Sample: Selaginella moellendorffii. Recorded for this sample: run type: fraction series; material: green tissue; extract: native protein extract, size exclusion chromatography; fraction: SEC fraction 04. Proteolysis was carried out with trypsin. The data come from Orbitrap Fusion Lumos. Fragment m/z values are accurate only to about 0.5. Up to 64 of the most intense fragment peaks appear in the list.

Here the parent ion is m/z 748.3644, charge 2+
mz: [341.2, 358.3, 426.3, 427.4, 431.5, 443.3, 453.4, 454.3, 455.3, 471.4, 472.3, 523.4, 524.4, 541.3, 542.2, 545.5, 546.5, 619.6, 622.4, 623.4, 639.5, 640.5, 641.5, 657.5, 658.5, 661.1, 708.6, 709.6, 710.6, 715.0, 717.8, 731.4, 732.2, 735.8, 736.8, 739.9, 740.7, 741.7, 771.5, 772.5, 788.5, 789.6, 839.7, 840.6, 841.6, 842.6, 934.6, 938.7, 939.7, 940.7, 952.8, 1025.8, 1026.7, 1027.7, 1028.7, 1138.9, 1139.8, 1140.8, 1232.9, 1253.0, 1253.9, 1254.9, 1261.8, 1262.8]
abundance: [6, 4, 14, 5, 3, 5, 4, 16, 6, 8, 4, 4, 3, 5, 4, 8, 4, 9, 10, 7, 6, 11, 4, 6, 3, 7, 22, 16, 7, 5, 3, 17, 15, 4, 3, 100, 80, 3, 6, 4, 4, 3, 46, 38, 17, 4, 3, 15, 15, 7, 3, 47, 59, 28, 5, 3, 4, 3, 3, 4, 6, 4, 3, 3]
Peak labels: 431.5 y4+, 545.5 y5+, 708.6 y6+, 839.7 y7+, 938.7 y8+, 1025.8 y9+, 1138.9 y10+, 358.3 b3+, 471.4 b4+, 657.5 b6+, 788.5 b7+, 341.2 b3-NH3+, 453.4 b4-H2O+, 454.3 b4-NH3+, 541.3 b5-NH3+, 639.5 b6-H2O+, 640.5 b6-NH3+, 771.5 b7-NH3+, 934.6 b8-NH3+, 443.3 a4+, 455.3 b4-NH3+ M+1, 641.5 b6-NH3+ M+1, 658.5 b6+ M+1, 789.6 b7+ M+1
Best hit: QDNISVMYNNVAK [99%]
Calculated mass: 1494.7137 Da; Mass error: +0.4 ppm; Bond coverage: 7 of 12; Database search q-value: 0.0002; Observed mass: 1494.714 Da; Order not fixed by the main ion series: Q1-N3, N10-K13